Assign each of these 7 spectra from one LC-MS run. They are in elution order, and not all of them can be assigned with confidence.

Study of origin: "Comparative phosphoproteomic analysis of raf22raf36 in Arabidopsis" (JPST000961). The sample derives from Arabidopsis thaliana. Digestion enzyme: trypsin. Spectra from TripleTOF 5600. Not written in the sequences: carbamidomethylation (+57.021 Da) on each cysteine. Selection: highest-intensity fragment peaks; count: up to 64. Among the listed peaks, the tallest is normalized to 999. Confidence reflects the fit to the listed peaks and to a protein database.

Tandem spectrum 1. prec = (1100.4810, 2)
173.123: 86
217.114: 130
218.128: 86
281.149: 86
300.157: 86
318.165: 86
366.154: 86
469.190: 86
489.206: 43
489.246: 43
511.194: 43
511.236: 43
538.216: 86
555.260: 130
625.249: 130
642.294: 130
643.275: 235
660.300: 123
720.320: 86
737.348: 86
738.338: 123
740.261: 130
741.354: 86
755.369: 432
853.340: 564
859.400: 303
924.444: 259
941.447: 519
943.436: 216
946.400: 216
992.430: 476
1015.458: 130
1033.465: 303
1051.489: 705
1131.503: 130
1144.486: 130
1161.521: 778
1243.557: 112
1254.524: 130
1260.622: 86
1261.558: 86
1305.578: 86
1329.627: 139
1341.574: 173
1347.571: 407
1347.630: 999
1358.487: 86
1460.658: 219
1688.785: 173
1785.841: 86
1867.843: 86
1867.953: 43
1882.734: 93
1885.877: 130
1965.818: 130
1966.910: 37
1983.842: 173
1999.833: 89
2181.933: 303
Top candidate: T[Phospho]VGSSNNISVQSSPSHGYTPT (confidence 40%); or TVGS[Phospho]SNNISVQSSPSHGYTPT (confidence 25%); or TVGSS[Phospho]NNISVQSSPSHGYTPT (confidence 20%)
These differ only in where the modification sits.
Peak identities, taking the likeliest candidate: 1347.630 is y13, 1161.521 is y11, 1051.489 is p-H3PO4^2, 853.340 is b8, 992.430 is b19^2, 755.369 is b8-H3PO4, 859.400 is y8, 1033.465 is y10, 943.436 is b19-H3PO4^2, 1341.574 is b13, 1688.785 is y16, 1983.842 is b19, 1329.627 is y13-H2O, 1254.524 is b12, 642.294 is b7-H3PO4, 740.261 is b7, 1015.458 is y10-H2O, 1144.486 is y11-NH3, 1885.877 is b19-H3PO4, 1965.818 is b19-H2O, 1243.557 is y12-NH3, 300.157 is y3-H2O, 318.165 is y3

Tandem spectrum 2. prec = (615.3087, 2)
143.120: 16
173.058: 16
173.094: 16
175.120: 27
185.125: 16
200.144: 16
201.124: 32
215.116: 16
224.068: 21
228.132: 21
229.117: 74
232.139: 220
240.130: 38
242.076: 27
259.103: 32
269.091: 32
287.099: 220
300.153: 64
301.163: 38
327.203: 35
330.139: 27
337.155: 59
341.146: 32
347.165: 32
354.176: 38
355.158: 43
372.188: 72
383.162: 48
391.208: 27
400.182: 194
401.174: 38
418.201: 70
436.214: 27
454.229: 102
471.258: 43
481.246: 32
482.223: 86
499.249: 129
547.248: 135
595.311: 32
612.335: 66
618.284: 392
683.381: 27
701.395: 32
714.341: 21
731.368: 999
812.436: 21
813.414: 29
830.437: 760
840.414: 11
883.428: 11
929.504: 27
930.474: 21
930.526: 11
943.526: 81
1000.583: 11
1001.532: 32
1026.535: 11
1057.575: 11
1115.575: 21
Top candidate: N[Deamidated]GNLVLAEADGR (confidence 85%)
Theoretical neutral mass: 1228.6048 Da
Explained intensity: 82%
Peak identities: 731.368 is y7, 830.437 is y8, 618.284 is y6, 232.139 is y2, 287.099 is b3, 400.182 is b4, 547.248 is y5, 499.249 is b5, 482.223 is b5-NH3, 943.526 is y9, 372.188 is a4, 418.201 is y4, 612.335 is b6, 383.162 is b4-NH3, 471.258 is a5, 401.174 is y4-NH3, 327.203 is internal NLV, 259.103 is a3, 347.165 is y3, 481.246 is b5-H2O, 595.311 is b6-NH3, 269.091 is b3-H2O, 813.414 is y8-NH3, 175.120 is y1, 330.139 is y3-NH3, 683.381 is b7, 228.132 is internal NL, 714.341 is y7-NH3, 812.436 is y8-H2O, 173.058 is b2, 215.116 is y2-NH3, 1057.575 is y10

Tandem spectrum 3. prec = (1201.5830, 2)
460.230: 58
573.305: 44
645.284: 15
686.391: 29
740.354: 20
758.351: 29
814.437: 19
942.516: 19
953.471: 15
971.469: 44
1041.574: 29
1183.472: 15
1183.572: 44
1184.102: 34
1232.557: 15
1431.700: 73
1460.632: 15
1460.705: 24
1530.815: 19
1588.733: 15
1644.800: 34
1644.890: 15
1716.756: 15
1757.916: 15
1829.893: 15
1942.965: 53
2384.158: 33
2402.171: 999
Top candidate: DTLGQ[Deamidated]EINVTCEVQQLLGNNR (confidence 85%)
Theoretical neutral mass: 2401.1544 Da
Explained intensity: 88%
From protein: ATP synthase subunit beta, chloroplastic (atpB, P19366)
Peak identities: 2402.171 is p, 1431.700 is y12, 460.230 is y4, 1942.965 is b17, 573.305 is y5, 971.469 is b9, 1644.800 is y14, 686.391 is y6, 758.351 is b7, 1041.574 is y9, 740.354 is b7-H2O, 942.516 is y8, 1716.756 is b15, 1460.632 is b13, 645.284 is b6, 953.471 is b9-H2O, 1232.557 is b11, 1588.733 is b14, 1757.916 is y15, 1829.893 is b16

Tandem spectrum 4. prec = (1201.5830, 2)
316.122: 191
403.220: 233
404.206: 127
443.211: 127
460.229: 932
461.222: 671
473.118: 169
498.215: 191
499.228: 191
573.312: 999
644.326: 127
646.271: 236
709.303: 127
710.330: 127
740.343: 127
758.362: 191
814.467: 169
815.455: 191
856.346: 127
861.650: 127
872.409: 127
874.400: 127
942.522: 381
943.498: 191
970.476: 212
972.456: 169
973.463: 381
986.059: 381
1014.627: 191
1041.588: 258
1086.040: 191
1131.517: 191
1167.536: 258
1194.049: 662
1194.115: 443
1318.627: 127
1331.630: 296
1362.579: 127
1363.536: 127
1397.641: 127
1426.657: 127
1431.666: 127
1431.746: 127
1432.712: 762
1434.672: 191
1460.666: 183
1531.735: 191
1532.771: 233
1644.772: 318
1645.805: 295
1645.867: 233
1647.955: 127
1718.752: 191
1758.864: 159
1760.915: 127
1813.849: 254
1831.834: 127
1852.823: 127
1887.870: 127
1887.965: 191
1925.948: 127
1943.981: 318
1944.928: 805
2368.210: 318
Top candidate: DTLGQEINVTCEVQ[Deamidated]QLLGNNR (confidence 35%)
Peak identities: 573.312 is y5, 460.229 is y4, 1432.712 is y12, 1331.630 is y11, 1645.805 is y14, 970.476 is b9, 1531.735 is y13, 498.215 is b5-NH3, 943.498 is y8, 814.467 is y7, 1758.864 is y15, 740.343 is b7-NH3, 1925.948 is b17-NH3

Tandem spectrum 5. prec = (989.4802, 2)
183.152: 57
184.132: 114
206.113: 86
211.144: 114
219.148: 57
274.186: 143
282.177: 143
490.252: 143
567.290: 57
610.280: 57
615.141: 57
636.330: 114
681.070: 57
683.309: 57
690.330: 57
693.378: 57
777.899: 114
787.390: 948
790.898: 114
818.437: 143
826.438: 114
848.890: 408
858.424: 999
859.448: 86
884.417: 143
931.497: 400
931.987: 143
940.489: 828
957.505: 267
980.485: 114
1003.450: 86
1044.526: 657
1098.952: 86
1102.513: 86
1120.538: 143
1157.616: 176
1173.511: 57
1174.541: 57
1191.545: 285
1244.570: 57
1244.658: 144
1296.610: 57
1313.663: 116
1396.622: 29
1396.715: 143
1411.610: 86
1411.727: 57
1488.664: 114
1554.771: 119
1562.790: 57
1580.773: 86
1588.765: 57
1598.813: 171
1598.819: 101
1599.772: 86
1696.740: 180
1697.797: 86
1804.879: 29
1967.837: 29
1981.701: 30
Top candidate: PLAPSTS[Phospho]SLSVAPAESEVR (confidence 70%); or PLAPS[Phospho]TSSLSVAPAESEVR (confidence 15%); or PLAPST[Phospho]SSLSVAPAESEVR (confidence 10%)
These differ only in where the modification sits.
Peak identities, taking the likeliest candidate: 858.424 is y8, 787.390 is y7, 940.489 is p-H3PO4^2, 1044.526 is y10, 848.890 is y16^2, 1191.545 is b12, 957.505 is y9, 1157.616 is y11, 1598.813 is y16-H3PO4, 1244.658 is y12, 274.186 is y2, 282.177 is b3, 884.417 is y17^2, 1120.538 is b11, 1313.663 is y13-H3PO4, 211.144 is b2, 636.330 is b7-H3PO4, 980.485 is p-H2O^2, 1003.450 is b10-H2O, 1102.513 is b11-H2O, 183.152 is a2, 690.330 is y6

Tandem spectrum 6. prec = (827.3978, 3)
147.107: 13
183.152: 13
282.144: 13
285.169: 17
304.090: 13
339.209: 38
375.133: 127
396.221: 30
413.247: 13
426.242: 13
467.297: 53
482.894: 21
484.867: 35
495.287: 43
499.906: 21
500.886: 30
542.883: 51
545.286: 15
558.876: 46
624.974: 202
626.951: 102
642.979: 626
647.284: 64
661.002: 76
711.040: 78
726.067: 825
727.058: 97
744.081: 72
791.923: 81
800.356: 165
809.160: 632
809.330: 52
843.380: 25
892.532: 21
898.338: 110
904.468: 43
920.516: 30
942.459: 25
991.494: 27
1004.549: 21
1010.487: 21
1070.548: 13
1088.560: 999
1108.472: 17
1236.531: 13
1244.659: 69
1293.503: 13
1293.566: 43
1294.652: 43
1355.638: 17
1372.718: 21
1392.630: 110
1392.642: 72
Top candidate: S[Phospho]M[Oxidation]SAPSLQPLQGVPSGGLQSSEVK (confidence 65%); or SM[Oxidation]S[Phospho]APSLQPLQGVPSGGLQSSEVK (confidence 20%); or SM[Oxidation]SAPS[Phospho]LQPLQGVPSGGLQSSEVK (confidence 5%)
These differ only in where the modification sits.
Peak identities, taking the likeliest candidate: 1088.560 is y11, 800.356 is b8-H3PO4, 375.133 is b4-H3PO4, 898.338 is b8, 1392.630 is b13, 791.923 is y16^2, 1244.659 is y13, 1293.566 is b12, 904.468 is y9, 1294.652 is b13-H3PO4, 396.221 is internal PLQG, 991.494 is y10, 1004.549 is y20^2, 1010.487 is b10-H3PO4, 1372.718 is y14, 1108.472 is b10, 304.090 is b3-H3PO4, 1070.548 is y11-H2O, 1236.531 is b11

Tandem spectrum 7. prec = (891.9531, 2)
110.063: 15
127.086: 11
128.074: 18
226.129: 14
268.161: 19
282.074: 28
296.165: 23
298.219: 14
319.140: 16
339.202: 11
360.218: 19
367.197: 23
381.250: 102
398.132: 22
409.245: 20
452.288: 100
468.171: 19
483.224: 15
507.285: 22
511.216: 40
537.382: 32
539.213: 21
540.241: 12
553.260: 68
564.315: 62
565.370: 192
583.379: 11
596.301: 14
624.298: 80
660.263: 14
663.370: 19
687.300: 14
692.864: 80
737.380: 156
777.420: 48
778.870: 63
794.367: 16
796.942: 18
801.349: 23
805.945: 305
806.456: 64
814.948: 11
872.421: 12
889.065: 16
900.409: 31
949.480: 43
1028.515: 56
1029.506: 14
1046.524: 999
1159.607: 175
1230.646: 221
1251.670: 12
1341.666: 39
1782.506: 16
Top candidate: VRNHEGVDTVTNSNLK (confidence 25%)
Peak identities: 507.285 is b4, 596.301 is b11-NH3^2